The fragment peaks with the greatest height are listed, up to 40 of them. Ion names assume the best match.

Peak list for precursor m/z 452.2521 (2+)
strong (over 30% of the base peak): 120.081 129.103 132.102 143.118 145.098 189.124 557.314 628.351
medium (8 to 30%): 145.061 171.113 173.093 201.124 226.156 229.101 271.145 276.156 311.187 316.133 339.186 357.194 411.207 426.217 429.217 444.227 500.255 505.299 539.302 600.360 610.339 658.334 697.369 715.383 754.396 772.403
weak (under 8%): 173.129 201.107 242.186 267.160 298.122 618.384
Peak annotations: 132.102 is y1 | 189.124 is y2 | 276.156 is y3 | 226.156 is b2 | 357.194 is b3 | 444.227 is b4 | 557.314 is b5 | 628.351 is b6 | 715.383 is b7 | 772.403 is b8 | 171.113 is y2-H2O | 339.186 is b3-H2O | 426.217 is b4-H2O | 539.302 is b5-H2O | 610.339 is b6-H2O | 697.369 is b7-H2O | 754.396 is b8-H2O | 600.360 is a6 | 145.061 is int(SG) | 173.129 is int(SL-CO) | 201.107 is int(PM-CO) | 201.124 is int(SL) | 229.101 is int(PM) | 298.122 is int(PMS-H2O) | 316.133 is int(PMS) | 429.217 is int(PMSL) | 500.255 is int(PMSLA)
Possible peptides:
1. KPMSLASGL	high, 99%
Molecular formula: C39H70N10O12S
Calculated monoisotopic mass: 902.4895 Da
Error: +0.1 ppm
From protein: Microtubule-associated protein 4 (MAP4, P27816)
Location: 739-747
Order not shown by the fragments: K1-P2

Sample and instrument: Organism(s): Homo sapiens. Proteogenomic study of the MHC class I immunopeptidome of primary non-small cell lung cancer tumors, using sample-specific RNA-seq databases to identify MHC I-associated peptides and classify them as mutated or unmutated tumor antigens. All runs are tumor samples from individual patients, some injected twice, with no treatment or control groups. Sample details: material: lung tumor tissue; clinical group: non-small cell lung carcinoma; extract: MHC class I immunoprecipitation (W6/32), eluted peptides. No protease step here; the peptides were measured undigested. Instrument = orbitrap.